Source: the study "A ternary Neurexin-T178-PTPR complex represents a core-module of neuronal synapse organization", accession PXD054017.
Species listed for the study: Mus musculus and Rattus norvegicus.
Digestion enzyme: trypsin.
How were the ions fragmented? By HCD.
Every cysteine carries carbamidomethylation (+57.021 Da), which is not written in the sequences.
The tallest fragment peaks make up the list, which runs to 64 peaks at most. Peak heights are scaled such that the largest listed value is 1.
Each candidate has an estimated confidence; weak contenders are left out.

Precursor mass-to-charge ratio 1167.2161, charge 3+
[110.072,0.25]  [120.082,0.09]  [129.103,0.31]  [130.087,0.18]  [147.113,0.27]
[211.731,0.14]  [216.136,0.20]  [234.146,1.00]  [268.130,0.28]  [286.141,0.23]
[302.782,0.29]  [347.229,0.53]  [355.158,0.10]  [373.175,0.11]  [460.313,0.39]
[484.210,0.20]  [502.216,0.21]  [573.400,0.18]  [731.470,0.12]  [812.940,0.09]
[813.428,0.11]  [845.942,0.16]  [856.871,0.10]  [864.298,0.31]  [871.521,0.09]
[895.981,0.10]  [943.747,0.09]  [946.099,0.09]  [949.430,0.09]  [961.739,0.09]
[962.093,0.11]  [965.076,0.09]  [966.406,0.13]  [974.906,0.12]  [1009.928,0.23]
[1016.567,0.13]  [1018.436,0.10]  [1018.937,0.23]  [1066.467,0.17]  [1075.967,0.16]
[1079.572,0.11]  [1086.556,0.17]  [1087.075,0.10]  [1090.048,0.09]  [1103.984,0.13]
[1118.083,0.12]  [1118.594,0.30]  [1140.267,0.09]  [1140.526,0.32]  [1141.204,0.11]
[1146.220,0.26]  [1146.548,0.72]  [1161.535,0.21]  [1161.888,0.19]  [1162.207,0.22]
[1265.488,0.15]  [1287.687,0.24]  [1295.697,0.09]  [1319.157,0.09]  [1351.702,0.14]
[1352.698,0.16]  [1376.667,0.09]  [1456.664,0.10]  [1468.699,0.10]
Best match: (+27.99)-KESESCDCLQGFQLTHSLGGGTGSGM(+15.99)GTLLISK - 35%
Neutral mass: 3498.626 Da
Annotated peaks: 110.072 (immonium H), 120.082 (immonium F), 129.103 (a1), 130.087 (y1-NH3), 147.113 (y1), 216.136 (y2-H2O), 234.146 (y2), 268.130 (b2-H2O), 286.141 (b2), 347.229 (y3), 355.158 (b3-H2O), 373.175 (b3), 460.313 (y4), 484.210 (b4-H2O), 502.216 (b4), 573.400 (y5), 731.470 (y7), 864.298 (b7), 966.406 (b16-NH3²⁺), 974.906 (b16²⁺), 1009.928 (b17-NH3²⁺), 1018.436 (b17²⁺), 1018.937 (b17²⁺ M+1), 1066.467 (b18-NH3²⁺), 1079.572 (y11), 1118.083 (y23²⁺), 1118.594 (y23²⁺ M+1), 1161.535 (parent-NH3³⁺), 1265.488 (b10), 1351.702 (y15), 1352.698 (y15 M+1)